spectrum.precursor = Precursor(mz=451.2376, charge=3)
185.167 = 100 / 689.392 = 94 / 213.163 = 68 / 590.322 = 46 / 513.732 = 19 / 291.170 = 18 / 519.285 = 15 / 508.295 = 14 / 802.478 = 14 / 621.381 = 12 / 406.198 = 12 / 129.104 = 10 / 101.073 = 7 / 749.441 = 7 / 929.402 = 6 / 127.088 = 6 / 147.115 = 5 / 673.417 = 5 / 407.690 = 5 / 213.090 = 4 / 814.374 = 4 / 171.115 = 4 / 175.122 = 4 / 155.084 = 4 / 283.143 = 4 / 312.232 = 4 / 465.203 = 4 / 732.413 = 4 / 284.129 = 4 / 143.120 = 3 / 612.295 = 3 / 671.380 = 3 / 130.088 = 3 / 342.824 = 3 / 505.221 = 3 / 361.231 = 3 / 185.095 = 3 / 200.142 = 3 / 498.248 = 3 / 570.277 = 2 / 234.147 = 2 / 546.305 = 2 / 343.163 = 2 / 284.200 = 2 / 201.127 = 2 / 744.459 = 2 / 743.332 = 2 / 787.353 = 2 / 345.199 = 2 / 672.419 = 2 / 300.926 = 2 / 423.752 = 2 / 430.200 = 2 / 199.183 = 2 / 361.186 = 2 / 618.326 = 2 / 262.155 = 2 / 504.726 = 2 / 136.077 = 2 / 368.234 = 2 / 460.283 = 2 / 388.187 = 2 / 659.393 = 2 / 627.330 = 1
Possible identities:
1) VLLPDAMNHGER	95%
PTMs: none
Chemical formula: C57H94N18O18S
Calculated mass: 1350.6714 Da
Error: +14.4 ppm
Intensity explained: 40%
Backbone bonds with an ion: 9 of 11
Neutral mass: 1350.691 Da
Residues whose order the peaks leave open: V1-L2, G10-E11
Ion assignments: y1 (175.122); y3 (361.186); y4 (498.248); y5 (612.295); y6 (743.332); y7 (814.374); y7(2+) (407.690); y8 (929.402); y8(2+) (465.203); y9(2+) (513.732); y9(3+) (342.824); y10(2+) (570.277); b2 (213.163); y9-H2O(2+) (504.726); y9-NH3(2+) (505.221); a2 (185.167); int(PDA) (284.129)
Looks chimeric with: VLVAIDGSK (2+, m/z 451.28): y1 (147.115); y2 (234.147); y3 (291.170); b3 (312.232); y4 (406.198); y5 (519.285); y6 (590.322); y7 (689.392); y8 (802.478)

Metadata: The sample: material: bacterial cells; medium: meat simulation medium; time: exponential growth phase. Enzymatic digestion was performed using trypsin. Measured on Q Exactive HF-X (HCD).